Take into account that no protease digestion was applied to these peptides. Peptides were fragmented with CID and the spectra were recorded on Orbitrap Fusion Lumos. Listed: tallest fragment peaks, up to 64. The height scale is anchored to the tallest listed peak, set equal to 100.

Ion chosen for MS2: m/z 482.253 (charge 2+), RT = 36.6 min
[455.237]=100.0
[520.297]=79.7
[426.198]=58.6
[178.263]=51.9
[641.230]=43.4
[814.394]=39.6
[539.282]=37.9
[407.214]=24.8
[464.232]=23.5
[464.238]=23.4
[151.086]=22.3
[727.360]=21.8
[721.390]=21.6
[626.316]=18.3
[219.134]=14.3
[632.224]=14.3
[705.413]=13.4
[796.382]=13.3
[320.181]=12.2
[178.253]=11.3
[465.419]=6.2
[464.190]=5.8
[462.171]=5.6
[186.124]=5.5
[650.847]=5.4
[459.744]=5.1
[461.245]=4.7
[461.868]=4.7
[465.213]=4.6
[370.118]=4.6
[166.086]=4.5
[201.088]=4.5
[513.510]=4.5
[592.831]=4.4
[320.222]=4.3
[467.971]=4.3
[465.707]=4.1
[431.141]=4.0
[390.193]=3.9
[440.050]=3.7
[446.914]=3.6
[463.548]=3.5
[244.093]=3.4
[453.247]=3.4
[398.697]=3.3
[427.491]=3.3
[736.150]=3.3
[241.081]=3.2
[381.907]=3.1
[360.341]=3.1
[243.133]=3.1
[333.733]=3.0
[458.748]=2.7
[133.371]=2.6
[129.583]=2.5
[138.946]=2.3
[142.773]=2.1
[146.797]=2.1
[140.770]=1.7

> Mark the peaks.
{"y2": 219.13, "y3": 320.18, "y4": 407.21, "y5": 520.30, "y7": 705.41, "b2-18": 241.08, "b4-18": 426.20, "b5-18": 539.28, "b6-18": 626.32, "b7-18": 727.36, "b8-18": 814.39, "internal GK": 186.12}

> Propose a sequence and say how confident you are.
1) EEGKISTSL - secure

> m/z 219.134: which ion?
Identity of m/z 219.134: y2 - the last 2 residues (SL), charge 1+.